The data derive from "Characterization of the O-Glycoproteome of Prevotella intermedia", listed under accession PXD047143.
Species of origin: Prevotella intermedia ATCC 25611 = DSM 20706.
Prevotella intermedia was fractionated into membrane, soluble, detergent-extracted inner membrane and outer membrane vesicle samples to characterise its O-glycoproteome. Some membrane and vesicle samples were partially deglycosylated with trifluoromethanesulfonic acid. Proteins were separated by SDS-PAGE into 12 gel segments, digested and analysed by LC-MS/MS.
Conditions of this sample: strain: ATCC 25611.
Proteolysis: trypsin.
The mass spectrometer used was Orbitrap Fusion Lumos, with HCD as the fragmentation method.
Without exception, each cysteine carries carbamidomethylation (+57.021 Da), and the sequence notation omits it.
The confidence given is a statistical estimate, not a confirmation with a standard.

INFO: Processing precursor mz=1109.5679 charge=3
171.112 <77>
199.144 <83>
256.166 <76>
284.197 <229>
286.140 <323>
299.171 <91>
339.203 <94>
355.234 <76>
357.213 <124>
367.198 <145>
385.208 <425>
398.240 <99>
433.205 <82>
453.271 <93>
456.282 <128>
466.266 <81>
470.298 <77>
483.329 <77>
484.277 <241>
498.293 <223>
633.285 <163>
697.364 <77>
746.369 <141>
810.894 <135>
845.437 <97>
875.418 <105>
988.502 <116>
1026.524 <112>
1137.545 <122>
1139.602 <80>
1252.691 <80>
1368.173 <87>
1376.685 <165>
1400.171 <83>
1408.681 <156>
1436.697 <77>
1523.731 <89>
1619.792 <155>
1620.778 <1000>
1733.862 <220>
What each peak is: 697.36 y6; 1026.52 y9; 1139.60 y10; 1252.69 y11; 1408.68 y24 2+; 171.11 b2; 284.20 b3; 357.21 y3-H2O; 1376.69 y24-CH4SO 2+; 1400.17 y24-NH3 2+
Call: GLIVGAPTYNNGLYHEM[Oxidation]EVLLSEIANHDIK (confidence 60%) or anything else (confidence 40%)
Precursor neutral mass: 3325.682 Da
Likely co-fragmented peptide: EGVVVLPSGLQYEVIAEGNDK, 2+, precursor 1108.57. Ions: 286.14 b3; 385.21 b4; 433.21 y4; 484.28 b5; 633.29 y6; 746.37 y7; 845.44 y8; 1137.55 y10; 1619.79 y15